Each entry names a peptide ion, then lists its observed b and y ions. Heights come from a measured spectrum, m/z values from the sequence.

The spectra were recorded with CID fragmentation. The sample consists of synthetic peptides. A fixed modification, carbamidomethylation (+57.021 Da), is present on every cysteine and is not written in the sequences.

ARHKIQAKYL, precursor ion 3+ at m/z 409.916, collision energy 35
```text
[132.102,11] "y1"
[228.146,10] "b2"
[247.652,48] "y4++"
[295.165,46] "y2"
[303.695,100] "b5++"
[311.682,5] "y5++"
[365.204,17] "b3"
[367.725,5] "b6++"
[368.224,17] "y6++"
[423.260,5] "y3"
[432.271,13] "y7++"
[467.291,70] "b8++"
[493.299,24] "b4"
[494.297,27] "y4"
[500.801,13] "y8++"
[548.822,92] "b9++"
[606.383,10] "b5"
[622.356,29] "y5"
[734.442,3] "b6"
[735.440,8] "y6"
[805.479,2] "b7"
```

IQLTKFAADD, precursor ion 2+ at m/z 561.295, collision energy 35
```text
[242.150,35] "b2"
[249.072,6] "y2"
[320.109,3] "y3"
[355.234,11] "b3"
[391.146,2] "y4"
[456.282,4] "b4"
[494.777,24] "b9++"
[504.753,8] "y9++"
[538.214,7] "y5"
[584.377,2] "b5"
[666.309,8] "y6"
[731.445,3] "b6"
[767.357,35] "y7"
[802.482,9] "b7"
[873.519,13] "b8"
[880.441,100] "y8"
[988.546,2] "b9"
[1008.500,2] "y9"
```

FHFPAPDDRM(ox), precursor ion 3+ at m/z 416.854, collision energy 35
```text
[265.132,2] "b4++"
[300.650,19] "b5++"
[325.134,100] "y5++"
[349.176,9] "b6++"
[406.690,4] "b7++"
[432.203,2] "b3"
[437.181,3] "y3"
[482.713,1] "y8++"
[529.256,5] "b4"
[542.254,1] "b9++"
[552.208,6] "y4"
[600.293,37] "b5"
[649.261,19] "y5"
```

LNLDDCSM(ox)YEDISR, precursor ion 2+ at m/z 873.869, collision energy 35
```text
[262.151,14] "y2"
[341.218,7] "b3"
[375.235,20] "y3"
[456.245,12] "b4"
[490.262,48] "y4"
[571.272,17] "b5"
[588.737,4] "y9++"
[619.305,40] "y5"
[646.250,8] "y10++"
[703.764,5] "y11++"
[731.303,11] "b6"
[760.306,100] "y12++"
[782.368,64] "y6"
[817.327,19] "y13++"
[818.335,6] "b7"
[929.403,30] "y7"
[965.370,9] "b8"
[1016.435,67] "y8"
[1128.434,11] "b9"
[1176.466,64] "y9"
[1257.476,14] "b10"
[1291.493,61] "y10"
[1372.503,16] "b11"
[1406.520,60] "y11"
[1485.587,18] "b12"
[1519.604,17] "y12"
[1572.619,4] "b13"
```

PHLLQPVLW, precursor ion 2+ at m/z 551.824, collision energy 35
```text
[205.097,33] "y1"
[235.119,5] "b2"
[318.181,44] "y2"
[343.703,3] "b6++"
[348.203,4] "b3"
[393.237,16] "b7++"
[417.250,1] "y3"
[449.779,37] "b8++"
[461.287,9] "b4"
[514.302,100] "y4"
[589.346,85] "b5"
[642.361,9] "y5"
[686.398,2] "b6"
[755.445,2] "y6"
[785.467,57] "b7"
[898.551,78] "b8"
```

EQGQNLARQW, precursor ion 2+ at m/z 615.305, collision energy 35
```text
[205.097,50] "y1"
[258.108,9] "b2"
[315.130,38] "b3"
[333.156,25] "y2"
[337.193,3] "y5++"
[394.214,12] "y6++"
[443.188,12] "b4"
[449.230,9] "b8++"
[458.243,16] "y7++"
[486.754,81] "y8++"
[489.257,94] "y3"
[513.260,72] "b9++"
[557.231,25] "b5"
[560.294,100] "y4"
[670.315,6] "b6"
[673.378,28] "y5"
[741.353,12] "b7"
[787.421,38] "y6"
[897.454,31] "b8"
[915.480,6] "y7"
[972.501,28] "y8"
[1025.512,34] "b9"
```

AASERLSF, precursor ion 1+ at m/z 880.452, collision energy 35
```text
[253.118,2] "y2"
[359.156,7] "b4"
[366.202,5] "y3"
[515.257,78] "b5"
[522.303,100] "y4"
[628.341,43] "b6"
[651.346,12] "y5"
[715.373,49] "b7"
[738.378,16] "y6"
[809.415,7] "y7"
```

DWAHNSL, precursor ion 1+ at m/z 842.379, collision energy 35
```text
[333.177,3] "y3"
[470.236,56] "y4"
[510.210,60] "b4"
[541.273,39] "y5"
[624.253,100] "b5"
[711.284,91] "b6"
[727.352,45] "y6"
```

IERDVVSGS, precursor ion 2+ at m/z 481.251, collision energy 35
```text
[163.071,5] "y2"
[243.134,3] "b2"
[250.103,22] "y3"
[349.172,7] "y4"
[356.703,3] "b6++"
[360.188,3] "y7++"
[399.235,3] "b3"
[400.219,3] "b7++"
[424.709,5] "y8++"
[428.730,18] "b8++"
[448.240,2] "y5"
[613.330,10] "b5"
[712.399,100] "b6"
[719.368,7] "y7"
[799.431,22] "b7"
[856.452,5] "b8"
```

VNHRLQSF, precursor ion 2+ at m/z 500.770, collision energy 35
```text
[166.086,6] "y1"
[214.119,4] "b2"
[253.118,10] "y2"
[254.143,2] "b4++"
[310.685,2] "b5++"
[351.178,5] "b3"
[374.714,42] "b6++"
[381.177,4] "y3"
[394.214,43] "y6++"
[418.230,100] "b7++"
[451.236,35] "y7++"
[494.261,6] "y4"
[507.279,4] "b4"
[620.363,8] "b5"
[650.362,12] "y5"
[748.421,17] "b6"
[787.421,27] "y6"
[835.453,4] "b7"
[901.464,1] "y7"
```

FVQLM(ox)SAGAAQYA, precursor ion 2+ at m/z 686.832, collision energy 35
```text
[247.144,6] "b2"
[253.118,36] "y2"
[375.203,21] "b3"
[381.177,21] "y3"
[452.214,27] "y4"
[488.287,15] "b4"
[523.251,9] "y5"
[580.273,67] "y6"
[635.322,85] "b5"
[651.310,39] "y7"
[722.354,15] "b6"
[738.342,73] "y8"
[793.391,61] "b7"
[850.413,15] "b8"
[885.377,24] "y9"
[921.450,64] "b9"
[992.487,52] "b10"
[998.461,18] "y10"
[1120.546,100] "b11"
```

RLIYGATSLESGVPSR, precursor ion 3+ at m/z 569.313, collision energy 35
```text
[359.204,58] "y3"
[366.188,1] "y7++"
[388.227,1] "b7++"
[422.730,6] "y8++"
[431.743,1] "b8++"
[458.272,10] "y4"
[466.246,1] "y9++"
[488.285,6] "b9++"
[515.294,23] "y5"
[516.770,3] "y10++"
[546.340,2] "b4"
[552.288,1] "y11++"
[552.806,31] "b10++"
[596.322,26] "b11++"
[602.326,17] "y6"
[603.361,3] "b5"
[624.833,11] "b12++"
[674.398,100] "b6"
[722.893,1] "b14++"
[731.368,16] "y7"
[766.409,2] "b15++"
[775.446,2] "b7"
[844.452,5] "y8"
[862.478,4] "b8"
[975.562,3] "b9"
```

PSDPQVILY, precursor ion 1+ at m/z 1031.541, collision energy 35
```text
[300.119,2] "b3"
[507.318,3] "y4"
[525.230,9] "b5"
[624.299,42] "b6"
[732.429,18] "y6"
[737.383,91] "b7"
[847.456,1] "y7"
[850.467,100] "b8"
```